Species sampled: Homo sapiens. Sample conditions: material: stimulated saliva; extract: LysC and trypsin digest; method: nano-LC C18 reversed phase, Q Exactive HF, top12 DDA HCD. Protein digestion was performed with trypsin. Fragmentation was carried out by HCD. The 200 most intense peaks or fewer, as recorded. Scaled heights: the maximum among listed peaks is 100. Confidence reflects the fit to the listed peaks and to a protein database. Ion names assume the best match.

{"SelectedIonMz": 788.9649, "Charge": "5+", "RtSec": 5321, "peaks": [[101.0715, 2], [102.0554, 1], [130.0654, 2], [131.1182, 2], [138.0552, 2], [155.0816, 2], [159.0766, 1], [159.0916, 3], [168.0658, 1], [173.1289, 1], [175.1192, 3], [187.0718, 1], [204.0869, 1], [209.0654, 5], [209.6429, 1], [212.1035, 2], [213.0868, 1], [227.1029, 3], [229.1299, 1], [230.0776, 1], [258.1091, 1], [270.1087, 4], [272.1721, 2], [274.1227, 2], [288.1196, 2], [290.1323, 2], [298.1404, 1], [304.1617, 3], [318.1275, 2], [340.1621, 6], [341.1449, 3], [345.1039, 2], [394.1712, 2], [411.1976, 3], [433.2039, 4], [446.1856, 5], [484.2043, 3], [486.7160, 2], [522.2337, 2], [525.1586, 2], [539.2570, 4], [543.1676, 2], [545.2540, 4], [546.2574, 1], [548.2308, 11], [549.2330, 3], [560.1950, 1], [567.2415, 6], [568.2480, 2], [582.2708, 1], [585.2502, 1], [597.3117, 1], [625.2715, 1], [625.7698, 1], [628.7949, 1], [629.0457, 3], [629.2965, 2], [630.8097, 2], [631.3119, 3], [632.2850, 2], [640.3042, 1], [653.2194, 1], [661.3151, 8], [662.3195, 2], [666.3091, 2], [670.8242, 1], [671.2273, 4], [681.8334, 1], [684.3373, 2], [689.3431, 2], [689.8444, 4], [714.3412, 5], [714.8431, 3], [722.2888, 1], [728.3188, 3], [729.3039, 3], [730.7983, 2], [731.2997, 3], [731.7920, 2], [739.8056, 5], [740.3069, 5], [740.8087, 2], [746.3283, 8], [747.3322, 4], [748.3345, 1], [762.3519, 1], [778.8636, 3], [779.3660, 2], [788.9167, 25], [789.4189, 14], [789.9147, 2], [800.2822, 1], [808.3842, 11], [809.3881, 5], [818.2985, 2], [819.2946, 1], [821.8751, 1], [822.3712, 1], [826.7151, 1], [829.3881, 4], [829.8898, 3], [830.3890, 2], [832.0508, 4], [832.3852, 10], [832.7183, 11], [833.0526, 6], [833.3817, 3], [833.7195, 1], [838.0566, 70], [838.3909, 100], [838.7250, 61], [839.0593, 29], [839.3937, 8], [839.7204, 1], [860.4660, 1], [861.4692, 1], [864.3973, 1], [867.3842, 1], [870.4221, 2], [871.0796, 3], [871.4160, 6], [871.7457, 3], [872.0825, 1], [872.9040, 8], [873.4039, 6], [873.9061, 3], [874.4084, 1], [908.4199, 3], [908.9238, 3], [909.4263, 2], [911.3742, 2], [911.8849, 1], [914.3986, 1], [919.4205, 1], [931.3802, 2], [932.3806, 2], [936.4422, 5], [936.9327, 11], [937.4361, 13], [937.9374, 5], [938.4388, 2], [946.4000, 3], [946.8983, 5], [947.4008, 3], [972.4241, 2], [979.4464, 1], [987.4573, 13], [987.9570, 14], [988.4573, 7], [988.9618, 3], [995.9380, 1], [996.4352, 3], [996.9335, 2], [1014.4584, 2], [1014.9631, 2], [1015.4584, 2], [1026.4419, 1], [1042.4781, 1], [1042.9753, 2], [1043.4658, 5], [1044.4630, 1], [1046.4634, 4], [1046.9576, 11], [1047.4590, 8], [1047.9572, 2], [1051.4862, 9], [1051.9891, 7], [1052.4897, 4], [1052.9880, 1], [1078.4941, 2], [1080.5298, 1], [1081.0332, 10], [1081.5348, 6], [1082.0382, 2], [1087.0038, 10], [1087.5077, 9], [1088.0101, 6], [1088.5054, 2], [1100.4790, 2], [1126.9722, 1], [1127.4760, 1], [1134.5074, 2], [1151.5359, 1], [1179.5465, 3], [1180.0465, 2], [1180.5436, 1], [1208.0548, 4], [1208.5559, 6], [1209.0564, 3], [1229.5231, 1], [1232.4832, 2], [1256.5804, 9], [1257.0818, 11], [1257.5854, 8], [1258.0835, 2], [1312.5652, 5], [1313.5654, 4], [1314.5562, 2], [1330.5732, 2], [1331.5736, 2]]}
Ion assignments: {"175.1192": "y1", "272.1721": "y2", "597.3117": "y5", "684.3373": "y6", "870.4221": "y7", "670.8242": "y11++", "714.3412": "y12++", "778.8636": "y13++", "829.3881": "y14++", "872.9040": "y15++", "582.2708": "y15+++", "908.4199": "y16++", "936.9327": "y17++", "987.4573": "y18++", "1051.4862": "y19++", "1087.0038": "y20++", "1179.5465": "y22++", "1208.0548": "y23++", "1256.5804": "y24++", "838.0566": "y24+++", "871.0796": "y25+++", "1208.5559": "y35+++", "318.1275": "b2", "446.1856": "b3", "545.2540": "b4", "632.2850": "b5", "746.3283": "b6", "972.4241": "b8", "1043.4658": "b9", "1100.4790": "b10", "1229.5231": "b11", "1330.5732": "b12", "864.3973": "y15-NH3++", "1042.4781": "y19-H2O++", "1042.9753": "y19-NH3++", "1078.4941": "y20-NH3++", "728.3188": "b6-H2O", "729.3039": "b6-NH3", "1026.4419": "b9-NH3", "1312.5652": "b12-H2O", "290.1323": "a2", "155.0816": "internal-PG", "159.0766": "internal-TG", "187.0718": "internal-GE", "212.1035": "internal-NP", "227.1029": "internal-PE", "258.1091": "internal-QE", "270.1087": "internal-GET-H2O", "288.1196": "internal-GET", "298.1404": "internal-PEA", "340.1621": "internal-PGGQ", "341.1449": "internal-NPE", "411.1976": "internal-PGGQA", "484.2043": "internal-PEAGE", "539.2570": "internal-PGGQAQ", "585.2502": "internal-PEAGET", "101.0715": "imm(Q)", "102.0554": "imm(E)", "159.0916": "imm(W)", "546.2574": "b4 iso1", "714.8431": "y12++ iso1", "747.3322": "b6 iso1", "748.3345": "b6 iso2", "779.3660": "y13++ iso1", "829.8898": "y14++ iso1", "830.3890": "y14++ iso2", "838.3909": "y24+++ iso1", "838.7250": "y24+++ iso2", "839.0593": "y24+++ iso3", "871.4160": "y25+++ iso1", "871.7457": "y25+++ iso2", "872.0825": "y25+++ iso3", "873.4039": "y15++ iso1", "873.9061": "y15++ iso2", "874.4084": "y15++ iso3", "908.9238": "y16++ iso1", "909.4263": "y16++ iso2", "937.4361": "y17++ iso1", "937.9374": "y17++ iso2", "938.4388": "y17++ iso3", "987.9570": "y18++ iso1", "988.4573": "y18++ iso2", "988.9618": "y18++ iso3", "1044.4630": "b9 iso1", "1051.9891": "y19++ iso1", "1052.4897": "y19++ iso2", "1052.9880": "y19++ iso3", "1087.5077": "y20++ iso1", "1088.0101": "y20++ iso2", "1088.5054": "y20++ iso3", "1180.0465": "y22++ iso1", "1180.5436": "y22++ iso2", "1257.0818": "y24++ iso1", "1257.5854": "y24++ iso2", "1258.0835": "y24++ iso3", "1313.5654": "b12-H2O iso1", "1331.5736": "b12 iso1"}
Assignment: WMQVSNPEAGETVPGGQAQTGASTESGRQEWSSTHPR [0.99]
Calculated monoisotopic mass: 3939.7831 Da | Share of listed intensity explained: 64% | Residues whose order the peaks leave open: W1-M2, P7-E8, G16-Q17, G27-E30, S33-H35